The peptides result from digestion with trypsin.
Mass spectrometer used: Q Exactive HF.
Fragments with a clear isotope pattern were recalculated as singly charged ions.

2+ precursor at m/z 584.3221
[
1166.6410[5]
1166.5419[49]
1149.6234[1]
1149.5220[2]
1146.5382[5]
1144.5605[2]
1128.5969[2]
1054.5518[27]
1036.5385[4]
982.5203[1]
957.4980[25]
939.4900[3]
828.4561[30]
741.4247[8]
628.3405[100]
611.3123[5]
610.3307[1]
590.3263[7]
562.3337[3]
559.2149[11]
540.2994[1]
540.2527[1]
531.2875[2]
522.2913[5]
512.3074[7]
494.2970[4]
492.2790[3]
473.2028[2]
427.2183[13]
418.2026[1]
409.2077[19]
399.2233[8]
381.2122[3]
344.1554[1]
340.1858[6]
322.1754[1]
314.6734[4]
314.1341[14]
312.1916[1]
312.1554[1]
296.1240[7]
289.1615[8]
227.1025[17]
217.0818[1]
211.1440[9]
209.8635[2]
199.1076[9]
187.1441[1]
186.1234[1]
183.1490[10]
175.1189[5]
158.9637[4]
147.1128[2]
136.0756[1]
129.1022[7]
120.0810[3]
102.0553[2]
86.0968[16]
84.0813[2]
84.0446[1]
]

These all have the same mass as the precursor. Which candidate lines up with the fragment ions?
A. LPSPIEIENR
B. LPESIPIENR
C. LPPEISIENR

Answer: B
Tally of matched b and y ions: 7 for A, 14 for B and 7 for C.

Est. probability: 99%
Ion assignments: [(84.0446, "Imm-E-H2O"), (86.0968, "Imm-L/I"), (102.0553, "Imm-E"), (175.1189, "y1"), (183.1490, "a2"), (199.1076, "int PE-CO"), (211.1440, "b2"), (217.0818, "int ES"), (227.1025, "int PE"), (289.1615, "y2"), (296.1240, "int PES-H2O"), (312.1916, "a3"), (314.1341, "int PES"), (314.6734, "y5++"), (322.1754, "b3-H2O"), (340.1858, "b3"), (399.2233, "a4"), (409.2077, "b4-H2O"), (418.2026, "y3"), (427.2183, "b4"), (512.3074, "a5"), (522.2913, "b5-H2O"), (531.2875, "y4"), (540.2994, "b5"), (610.3307, "y5-H2O"), (611.3123, "y5-NH3"), (628.3405, "y5"), (741.4247, "y6"), (828.4561, "y7"), (939.4900, "y8-H2O"), (957.4980, "y8"), (1036.5385, "y9-H2O"), (1054.5518, "y9")]